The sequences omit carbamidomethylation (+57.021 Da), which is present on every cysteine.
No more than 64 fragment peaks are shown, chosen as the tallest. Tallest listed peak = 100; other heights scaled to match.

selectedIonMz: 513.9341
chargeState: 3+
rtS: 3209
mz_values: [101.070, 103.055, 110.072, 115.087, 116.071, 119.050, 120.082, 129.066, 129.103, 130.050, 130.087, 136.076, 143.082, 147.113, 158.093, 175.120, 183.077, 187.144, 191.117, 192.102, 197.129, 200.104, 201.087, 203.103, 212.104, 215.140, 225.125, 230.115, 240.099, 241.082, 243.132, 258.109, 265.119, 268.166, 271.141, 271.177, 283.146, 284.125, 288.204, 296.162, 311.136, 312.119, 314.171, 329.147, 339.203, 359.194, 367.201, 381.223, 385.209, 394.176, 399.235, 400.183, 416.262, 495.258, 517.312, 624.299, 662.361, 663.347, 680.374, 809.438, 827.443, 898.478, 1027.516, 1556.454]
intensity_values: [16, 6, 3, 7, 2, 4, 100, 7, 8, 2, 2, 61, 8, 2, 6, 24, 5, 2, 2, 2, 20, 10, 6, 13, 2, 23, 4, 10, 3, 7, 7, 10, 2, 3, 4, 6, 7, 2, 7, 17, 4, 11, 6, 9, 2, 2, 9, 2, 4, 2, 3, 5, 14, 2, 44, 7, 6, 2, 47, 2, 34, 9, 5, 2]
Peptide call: EIAAQEAFYTQLR
Probability: 0.99
PTMs: none
Formula: C69H106N18O22
Precursor mass error: +4.9 ppm
Share of listed intensity explained: 83%
Bond coverage: 11 of 12
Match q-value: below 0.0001
Peak labels: 120.082 -> immonium F, 136.076 -> immonium Y, 680.374 -> y5, 517.312 -> y4, 827.443 -> y6, 175.120 -> y1, 215.140 -> a2, 296.162 -> b3-H2O, 101.070 -> immonium Q, 416.262 -> y3, 200.104 -> int. AQ, 230.115 -> int. TQ, 258.109 -> int. QE, 329.147 -> int. AQE, 367.201 -> b4-H2O, 898.478 -> y7, 143.082 -> int. AA, 288.204 -> y2, 243.132 -> b2, 624.299 -> b6-H2O, 115.087 -> int. AA-CO, 158.093 -> y1-NH3, 201.087 -> int. EA, 662.361 -> y5-H2O, 271.177 -> y2-NH3, 314.171 -> b3, 400.183 -> int. AAQE, 1027.516 -> y8, 183.077 -> int. EA-H2O, 311.136 -> int. AQE-H2O, 385.209 -> b4, 271.141 -> int. AAQ, 225.125 -> b2-H2O, 399.235 -> y3-NH3, 240.099 -> int. QE-H2O, 663.347 -> y5-NH3, 809.438 -> y6-H2O, 495.258 -> b5-H2O, 212.104 -> int. TQ-H2O, 265.119 -> int. YT

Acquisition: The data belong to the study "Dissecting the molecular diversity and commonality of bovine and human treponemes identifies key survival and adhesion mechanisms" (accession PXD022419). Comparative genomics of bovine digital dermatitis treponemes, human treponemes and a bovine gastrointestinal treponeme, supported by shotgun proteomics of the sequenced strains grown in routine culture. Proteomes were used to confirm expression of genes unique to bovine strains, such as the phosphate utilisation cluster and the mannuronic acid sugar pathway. Recorded for this sample: material: cell pellet. Protein digestion was performed with trypsin. Source instrument: Q Exactive.